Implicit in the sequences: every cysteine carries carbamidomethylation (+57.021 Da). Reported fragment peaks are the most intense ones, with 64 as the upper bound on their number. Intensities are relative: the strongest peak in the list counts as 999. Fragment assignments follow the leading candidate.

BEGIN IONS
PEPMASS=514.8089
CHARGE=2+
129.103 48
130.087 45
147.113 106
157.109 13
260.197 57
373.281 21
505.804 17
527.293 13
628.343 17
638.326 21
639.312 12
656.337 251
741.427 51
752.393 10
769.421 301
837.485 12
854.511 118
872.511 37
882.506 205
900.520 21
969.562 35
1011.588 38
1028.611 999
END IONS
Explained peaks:
y1-H2O 129.103
y1-NH3 130.087
y1 147.113
y2 260.197
y3 373.281
p-H2O(2+) 505.804
b5 527.293
a6 628.343
b6-H2O 638.326
b6-NH3 639.312
b6 656.337
a7 741.427
b7-NH3 752.393
b7 769.421
a8 854.511
y8 872.511
b8 882.506
p 1028.611
Best hit: RPTATELLK
Reliability: 0.99
Formula: C45H81N13O14; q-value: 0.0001; Neutral mass: 1027.603 Da; Order not shown by the fragments: P2-T5

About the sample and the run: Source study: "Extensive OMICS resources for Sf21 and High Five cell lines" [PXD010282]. Organisms in this study: Spodoptera frugiperda and Trichoplusia ni. Sample conditions: strain: High Five; material: cells; extract: tryptic peptides, high pH reversed-phase prefractionated; method: MaxQuant Andromeda peak list, HCD FTMS. The protease here was trypsin. Note that fragments of known charge are reported as if singly charged.